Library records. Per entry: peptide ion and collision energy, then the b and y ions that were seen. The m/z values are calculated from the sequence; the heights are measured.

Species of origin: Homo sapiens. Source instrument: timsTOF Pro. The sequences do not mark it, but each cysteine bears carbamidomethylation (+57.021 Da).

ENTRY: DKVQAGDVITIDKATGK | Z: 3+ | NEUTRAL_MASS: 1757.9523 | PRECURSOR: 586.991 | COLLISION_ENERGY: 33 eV
|质荷比|相对强度|归属|
|---|---|---|
|244.129|79|b2|
|310.174|5|y6^2+|
|357.674|48|b7^2+|
|366.716|45|y7^2+|
|417.240|63|y8^2+|
|471.256|58|b4|
|473.782|67|y9^2+|
|504.314|43|y5|
|542.293|19|b5|
|599.315|37|b6|
|619.341|100|y6|
|708.888|45|y14^2+|
|714.342|81|b7|
|732.425|55|y7|
|778.420|31|b15^2+|
|813.410|28|b8|
|833.473|40|y8|
|1045.625|45|y10|
|1217.674|32|y12|
//

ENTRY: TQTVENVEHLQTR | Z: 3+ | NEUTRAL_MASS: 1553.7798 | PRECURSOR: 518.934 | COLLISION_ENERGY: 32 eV
|质荷比|相对强度|归属|
|---|---|---|
|230.114|91|b2|
|404.225|66|y3|
|441.743|74|y7^2+|
|517.309|37|y4|
|563.286|100|y9^2+|
|654.368|69|y5|
|783.411|74|y6|
|882.479|44|y7|
|1125.565|64|y9|
|1224.633|66|y10|
//

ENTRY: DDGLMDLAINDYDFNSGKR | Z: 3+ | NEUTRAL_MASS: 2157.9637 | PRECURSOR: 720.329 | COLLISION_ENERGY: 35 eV
|质荷比|相对强度|归属|
|---|---|---|
|288.083|55|b3|
|360.235|61|y3|
|401.167|52|b4|
|561.310|59|y5|
|608.273|73|y10^2+|
|700.334|53|y12^2+|
|708.379|44|y6|
|756.876|70|y13^2+|
|814.389|77|y14^2+|
|823.406|9|y7|
|831.355|39|b8|
|879.909|100|y15^2+|
|936.451|66|y16^2+|
|964.962|37|y17^2+|
|986.469|44|y8|
|1101.496|19|y9|
|1215.539|42|y10|
|1328.623|21|y11|
|1399.660|29|y12|
//

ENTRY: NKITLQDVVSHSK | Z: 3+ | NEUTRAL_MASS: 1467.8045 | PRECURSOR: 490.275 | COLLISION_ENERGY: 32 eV
|质荷比|相对强度|归属|
|---|---|---|
|356.229|37|b3|
|371.204|50|y3|
|457.277|60|b4|
|458.236|66|y4|
|557.299|82|y10^2+|
|557.304|85|y5|
|570.361|34|b5|
|656.373|43|y6|
|771.400|100|y7|
|899.458|9|y8|
//

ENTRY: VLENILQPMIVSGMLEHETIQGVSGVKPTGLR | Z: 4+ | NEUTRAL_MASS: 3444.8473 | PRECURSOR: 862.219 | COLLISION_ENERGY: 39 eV
|质荷比|相对强度|归属|
|---|---|---|
|456.245|78|b4|
|457.775|84|y9^2+|
|543.325|81|y5|
|569.329|67|b5|
|682.413|44|b6|
|810.472|54|b7|
|914.542|18|y9|
|961.029|69|y18^2+|
|1026.549|71|y19^2+|
|1055.060|66|y20^2+|
|1098.576|56|y21^2+|
|1204.652|100|y23^2+|
//

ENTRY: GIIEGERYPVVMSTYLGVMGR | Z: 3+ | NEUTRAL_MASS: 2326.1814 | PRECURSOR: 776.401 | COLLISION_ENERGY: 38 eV
|质荷比|相对强度|归属|
|---|---|---|
|284.197|67|b3|
|398.213|100|y7^2+|
|508.264|97|b9^2+|
|519.271|38|y5|
|632.355|61|y6|
|795.418|26|y7|
|896.466|57|y8|
|918.468|48|b8|
|983.498|50|y9|
|1079.045|50|y19^2+|
|1213.607|50|y11|
|1213.658|43|b11|
|1344.698|37|b12|
//

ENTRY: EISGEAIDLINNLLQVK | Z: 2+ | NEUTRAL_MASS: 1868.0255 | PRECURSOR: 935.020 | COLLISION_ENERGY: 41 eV
|质荷比|相对强度|归属|
|---|---|---|
|374.240|70|y3|
|387.187|70|b4|
|487.324|76|y4|
|516.230|100|b5|
|587.267|72|b6|
|600.408|46|y5|
|700.351|29|b7|
|714.451|35|y6|
|815.378|62|b8|
|828.494|43|y7|
|928.462|62|b9|
|941.578|70|y8|
|1041.546|48|b10|
|1054.662|50|y9|
|1169.689|52|y10|
|1282.773|67|y11|
|1353.810|71|y12|
|1626.906|25|y15|
//

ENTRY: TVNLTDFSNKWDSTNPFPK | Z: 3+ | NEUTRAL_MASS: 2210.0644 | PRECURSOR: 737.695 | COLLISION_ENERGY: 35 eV
|质荷比|相对强度|归属|
|---|---|---|
|244.166|44|y2|
|315.166|28|b3|
|391.234|32|y3|
|428.250|43|b4|
|488.287|37|y4|
|667.330|55|y11^2+|
|710.846|45|y12^2+|
|711.338|39|b12^2+|
|784.381|45|y13^2+|
|790.409|37|y7|
|791.393|10|b7|
|841.894|49|y14^2+|
|878.425|20|b8|
|892.418|36|y15^2+|
|905.436|51|y8|
|948.960|35|y16^2+|
|1005.981|100|y17^2+|
|1091.516|25|y9|
|1219.611|28|y10|
//

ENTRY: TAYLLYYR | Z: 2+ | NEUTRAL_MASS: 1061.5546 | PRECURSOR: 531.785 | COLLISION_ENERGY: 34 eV
|质荷比|相对强度|归属|
|---|---|---|
|336.155|43|b3|
|338.182|66|y2|
|501.246|100|y3|
|614.330|58|y4|
|727.414|83|y5|
|890.477|59|y6|
|961.514|52|y7|
//

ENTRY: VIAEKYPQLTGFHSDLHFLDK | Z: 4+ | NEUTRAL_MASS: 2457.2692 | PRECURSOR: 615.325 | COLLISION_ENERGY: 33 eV
|质荷比|相对强度|归属|
|---|---|---|
|262.140|7|y2|
|271.171|56|b5^2+|
|465.258|46|b8^2+|
|522.292|70|y4|
|659.351|100|y5|
|704.398|47|b6|
|708.849|53|y12^2+|
|772.435|48|y6|
|877.947|40|y15^2+|
|974.494|32|y8|
|1088.047|51|y18^2+|
|1123.566|63|y19^2+|
|1258.621|26|y10|
|1529.775|6|y13|
//

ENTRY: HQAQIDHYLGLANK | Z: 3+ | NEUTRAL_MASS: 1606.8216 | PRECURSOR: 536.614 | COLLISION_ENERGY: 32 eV
|质荷比|相对强度|归属|
|---|---|---|
|332.193|52|y3|
|415.699|58|b7^2+|
|458.256|44|y8^2+|
|465.220|19|b4|
|497.230|55|b8^2+|
|553.773|100|b9^2+|
|578.305|25|b5|
|582.283|59|b10^2+|
|615.382|26|y6|
|638.825|51|b11^2+|
|693.331|43|b6|
|778.446|27|y7|
|830.390|41|b7|
|915.505|5|y8|
//

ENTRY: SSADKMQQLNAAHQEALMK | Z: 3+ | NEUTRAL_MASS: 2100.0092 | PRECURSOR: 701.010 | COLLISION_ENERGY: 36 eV
|质荷比|相对强度|归属|
|---|---|---|
|278.153|38|y2|
|428.721|99|y7^2+|
|462.274|96|y4|
|464.239|97|y8^2+|
|489.230|76|b5|
|552.261|100|b10^2+|
|556.779|46|y10^2+|
|587.780|83|b11^2+|
|591.317|65|y5|
|620.271|71|b6|
|719.376|62|y6|
|741.380|43|y13^2+|
|855.897|80|b16^2+|
|856.435|71|y7|
|876.388|38|b8|
|912.439|95|b17^2+|
|927.472|36|y8|
|977.959|60|b18^2+|
|989.472|73|b9|
|1112.552|47|y10|
|1225.636|71|y11|
|1245.589|21|b12|
//

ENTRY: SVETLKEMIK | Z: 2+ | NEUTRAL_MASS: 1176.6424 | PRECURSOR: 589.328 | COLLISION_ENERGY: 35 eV
|质荷比|相对强度|归属|
|---|---|---|
|260.197|26|y2|
|316.150|9|b3|
|391.237|30|y3|
|417.198|31|b4|
|520.280|49|y4|
|530.282|13|b5|
|648.375|62|y5|
|658.377|6|b6|
|761.459|64|y6|
|787.420|38|b7|
|862.507|56|y7|
|918.460|10|b8|
|991.549|100|y8|
|1031.544|20|b9|
//